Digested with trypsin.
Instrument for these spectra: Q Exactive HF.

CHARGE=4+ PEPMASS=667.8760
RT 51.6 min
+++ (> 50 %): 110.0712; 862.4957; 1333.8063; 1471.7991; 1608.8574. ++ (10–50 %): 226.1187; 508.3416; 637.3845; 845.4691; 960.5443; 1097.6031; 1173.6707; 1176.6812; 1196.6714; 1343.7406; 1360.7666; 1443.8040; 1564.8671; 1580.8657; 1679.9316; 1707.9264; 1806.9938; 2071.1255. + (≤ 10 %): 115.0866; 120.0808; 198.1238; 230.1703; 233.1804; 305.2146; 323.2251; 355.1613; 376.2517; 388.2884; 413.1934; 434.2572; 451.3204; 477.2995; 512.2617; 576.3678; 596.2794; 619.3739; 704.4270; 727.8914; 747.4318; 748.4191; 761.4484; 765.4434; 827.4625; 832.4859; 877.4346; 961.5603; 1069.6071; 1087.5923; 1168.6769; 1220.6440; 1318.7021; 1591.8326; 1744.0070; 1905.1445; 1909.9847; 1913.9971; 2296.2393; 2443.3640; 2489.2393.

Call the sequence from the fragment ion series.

The 4+ precursor ion, m/z 667.8760, has neutral mass 2667.475 Da.

y ladder, read from the C-terminal end, beginning with water plus a proton (19.018):
y1 451.3204: +432.3026 = K(+304.21)
y2 508.3416: +57.0212 = G
y3 637.3845: +129.0429 = E
y4 765.4434: +128.0589 = Q
y5 862.4957: +97.0523 = P
y6 961.5603: +99.0646 = V
Remainder from the last y ion to MH+: 1706.92 = an unassigned stretch

With a proton (1.007) as the starting point, the b ladder from the N-terminus reads:
b1 376.2517: +375.2444 = A with the terminal +304.21
b2 477.2995: +101.0478 = T
b3 576.3678: +99.0683 = V
b4 704.4270: +128.0592 = Q
b5 761.4484: +57.0214 = G
b6 832.4859: +71.0375 = A
b7 960.5443: +128.0584 = Q
b8 1097.6031: +137.0588 = H
b9 1196.6714: +99.0683 = V
b10 1343.7406: +147.0692 = F
b11 1471.7991: +128.0585 = Q
b12 1608.8574: +137.0583 = H
b13 1707.9264: +99.0690 = V
b14 1806.9938: +99.0674 = V

The matched sequence, (+304.21)-ATVQGAQHVFQHVVPQEGK(+304.21), has a theoretical mass of 2667.474 Da.

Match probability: 99%
Fragment assignments:
- imm. H, 110.07
- imm. F, 120.08
- int. PQ-CO, 198.12
- int. PQ, 226.12
- whole tag, 305.21
- int. PQE, 355.16
- b1, 376.25
- int. FQH, 413.19
- y1, 451.32
- b2, 477.30
- y2, 508.34
- int. QHVF, 512.26
- b3, 576.37
- y3-H2O, 619.37
- y3, 637.38
- b4, 704.43
- b11-NH3²⁺, 727.89
- y4-H2O, 747.43
- y4-NH3, 748.42
- b5, 761.45
- y4, 765.44
- b6, 832.49
- y5-NH3, 845.47
- y5, 862.50
- b7, 960.54
- y6, 961.56
- a8, 1069.61
- y17-H2O²⁺, 1087.59
- b8, 1097.60
- a9, 1168.68
- b9, 1196.67
- b10, 1343.74
- a11, 1443.80
- b11, 1471.80
- a12, 1580.87
- b12-NH3, 1591.83
- b12, 1608.86
- a13, 1679.93
- b13, 1707.93
- b14, 1806.99